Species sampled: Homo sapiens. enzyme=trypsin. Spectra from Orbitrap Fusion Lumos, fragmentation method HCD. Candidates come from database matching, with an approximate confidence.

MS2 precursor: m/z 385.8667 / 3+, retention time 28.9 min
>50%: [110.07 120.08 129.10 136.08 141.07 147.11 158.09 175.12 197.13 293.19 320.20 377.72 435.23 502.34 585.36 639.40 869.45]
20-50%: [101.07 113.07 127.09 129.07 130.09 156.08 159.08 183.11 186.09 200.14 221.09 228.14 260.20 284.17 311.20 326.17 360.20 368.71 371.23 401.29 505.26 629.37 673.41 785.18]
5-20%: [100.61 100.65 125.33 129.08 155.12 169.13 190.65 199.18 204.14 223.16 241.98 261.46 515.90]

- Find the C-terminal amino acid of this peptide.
  Arginine (R).

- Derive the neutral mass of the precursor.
  Result 1154.578 Da; calc: (m/z − 1.00728) × 3.

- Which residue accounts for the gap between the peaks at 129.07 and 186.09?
  The spacing of 57.02 matches glycine (G), whose residue mass is 57.02.

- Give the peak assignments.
  101.07 a2; 110.07 H immonium; 129.07 b2; 141.07 GT-H2O internal; 158.09 a3; 159.08 GT internal; 175.12 y1; 186.09 b3; 311.20 y5-H2O(2+); 320.20 y5(2+); 368.71 y6-H2O(2+); 377.72 y6(2+); 401.29 y3; 435.23 y7(2+); 502.34 y4; 505.26 y9-H2O(2+); 639.40 y5; 869.45 y7

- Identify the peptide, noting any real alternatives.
  GAGTDDHTLIR (0.99)

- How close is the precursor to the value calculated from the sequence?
  Error +8.9 ppm vs. calculated m/z 385.8633.

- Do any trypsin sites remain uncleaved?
  Missed cleavages: none.

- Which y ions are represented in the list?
  y1, y3, y4, y5, y6 and y7.

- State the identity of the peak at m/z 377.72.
  At m/z 377.72 the ion is y6(2+), which denotes the last 6 residues (DHTLIR), charge 2+.